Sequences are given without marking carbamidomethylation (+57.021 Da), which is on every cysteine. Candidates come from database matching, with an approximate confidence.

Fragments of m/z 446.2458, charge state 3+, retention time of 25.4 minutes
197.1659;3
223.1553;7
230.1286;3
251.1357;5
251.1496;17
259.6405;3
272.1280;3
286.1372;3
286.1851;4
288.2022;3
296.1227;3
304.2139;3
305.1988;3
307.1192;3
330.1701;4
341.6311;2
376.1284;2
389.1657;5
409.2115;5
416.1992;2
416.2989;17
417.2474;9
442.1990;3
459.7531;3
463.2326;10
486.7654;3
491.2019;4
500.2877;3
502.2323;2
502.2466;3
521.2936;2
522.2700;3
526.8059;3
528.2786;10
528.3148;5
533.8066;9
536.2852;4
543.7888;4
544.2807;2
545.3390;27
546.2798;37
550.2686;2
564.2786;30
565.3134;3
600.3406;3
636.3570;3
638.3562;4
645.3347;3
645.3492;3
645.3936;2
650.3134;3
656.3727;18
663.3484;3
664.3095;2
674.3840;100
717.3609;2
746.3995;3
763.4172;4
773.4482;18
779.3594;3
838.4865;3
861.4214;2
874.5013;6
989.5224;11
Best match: HIPDTVEELRK
Posterior probability: 50%
Could also be: HLPDTVEELRK, probability 50%
The sequence fits with Ile and with Leu.
Neutral mass: 1335.716 Da
Peak assignments for the first candidate:
mz,ion
223.1553,a2
251.1496,b2
286.1851,y2-NH3
416.2989,y3
463.2326,b4
528.2786,int. EELR
528.3148,y4-NH3
536.2852,a5
543.7888,y9++
545.3390,y4
564.2786,b5
600.3406,y10++
645.3347,b6-H2O
656.3727,y5-H2O
663.3484,b6
674.3840,y5
773.4482,y6
874.5013,y7
989.5224,y8

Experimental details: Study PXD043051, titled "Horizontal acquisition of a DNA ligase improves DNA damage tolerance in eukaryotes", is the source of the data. The biological source of the sample is Adineta vaga. The sample: material: whole animal soluble protein extract. Enzyme used for proteolysis: trypsin. The instrument was timsTOF Pro.